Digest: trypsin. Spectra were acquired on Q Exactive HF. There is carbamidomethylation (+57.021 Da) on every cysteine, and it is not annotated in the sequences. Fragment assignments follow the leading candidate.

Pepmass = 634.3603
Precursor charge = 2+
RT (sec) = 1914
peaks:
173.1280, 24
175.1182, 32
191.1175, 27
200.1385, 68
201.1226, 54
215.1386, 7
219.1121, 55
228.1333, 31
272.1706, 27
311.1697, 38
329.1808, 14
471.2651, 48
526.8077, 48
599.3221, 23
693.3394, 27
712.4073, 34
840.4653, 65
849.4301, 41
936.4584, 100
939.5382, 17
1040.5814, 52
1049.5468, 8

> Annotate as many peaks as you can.
200.1385  a(2)
840.4653  y(7)
201.1226  int. TV
1040.5814  y(9)
471.2651  y(4)
311.1697  b(3)-H2O
712.4073  y(6)
175.1182  y(1)
228.1333  b(2)
173.1280  int. TV-CO
599.3221  y(5)
939.5382  y(8)
329.1808  b(3)
215.1386  int. IT

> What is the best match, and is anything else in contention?
NITVQIQPAQR [99%]